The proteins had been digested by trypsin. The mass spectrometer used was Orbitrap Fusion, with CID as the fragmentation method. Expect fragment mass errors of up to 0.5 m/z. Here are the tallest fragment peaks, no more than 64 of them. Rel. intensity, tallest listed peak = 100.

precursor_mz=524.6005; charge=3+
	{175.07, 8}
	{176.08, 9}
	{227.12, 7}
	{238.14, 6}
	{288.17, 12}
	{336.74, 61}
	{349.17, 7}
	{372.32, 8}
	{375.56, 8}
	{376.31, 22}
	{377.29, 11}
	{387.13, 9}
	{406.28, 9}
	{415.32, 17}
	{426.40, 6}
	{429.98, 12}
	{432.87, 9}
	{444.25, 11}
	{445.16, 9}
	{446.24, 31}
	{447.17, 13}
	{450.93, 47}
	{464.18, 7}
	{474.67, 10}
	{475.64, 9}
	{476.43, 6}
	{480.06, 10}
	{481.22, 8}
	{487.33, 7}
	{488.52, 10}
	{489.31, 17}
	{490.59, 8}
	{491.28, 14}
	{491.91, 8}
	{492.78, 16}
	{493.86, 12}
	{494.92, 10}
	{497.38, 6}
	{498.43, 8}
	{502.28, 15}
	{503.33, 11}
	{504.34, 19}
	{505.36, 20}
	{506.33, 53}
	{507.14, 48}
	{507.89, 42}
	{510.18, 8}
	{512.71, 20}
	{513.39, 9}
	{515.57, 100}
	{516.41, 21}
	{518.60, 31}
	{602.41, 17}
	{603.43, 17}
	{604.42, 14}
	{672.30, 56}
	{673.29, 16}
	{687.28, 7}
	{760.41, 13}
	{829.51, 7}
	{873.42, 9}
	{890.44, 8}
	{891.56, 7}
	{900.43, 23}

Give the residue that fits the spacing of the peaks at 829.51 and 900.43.
gap=70.92; residue=alanine (A); residue mass=71.04

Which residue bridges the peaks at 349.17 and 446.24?
The observed gap, 97.07, agrees with the residue mass of proline (P), 97.05.

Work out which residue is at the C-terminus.
Arginine, written R.

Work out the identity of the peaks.
m/z 175.07: y1 +R
m/z 349.17: y3 +SS
m/z 446.24: y4 +P
m/z 288.17: y5++ +E
m/z 672.30: y6 +P
m/z 336.74: y6++
m/z 372.32: y7++ +A
m/z 429.98: y8++ +D
m/z 829.51: b7
m/z 415.32: b7++
m/z 900.43: b8 +A
m/z 450.93: b8++
m/z 406.28: b7-H2O++
m/z 603.43: b11-H2O++
m/z 518.60: precursor-H2O+++
m/z 673.29: y6 isotope

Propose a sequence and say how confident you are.
[TMT6plex]-VGPSSGDAPEPSSR 99%

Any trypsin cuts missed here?
Zero missed sites.

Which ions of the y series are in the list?
y1, y3, y4, y5, y6, y7 and y8.

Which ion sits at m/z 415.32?
Peak m/z 415.32 -> b7++: the first 7 residues (VGPSSGD), charge 2+.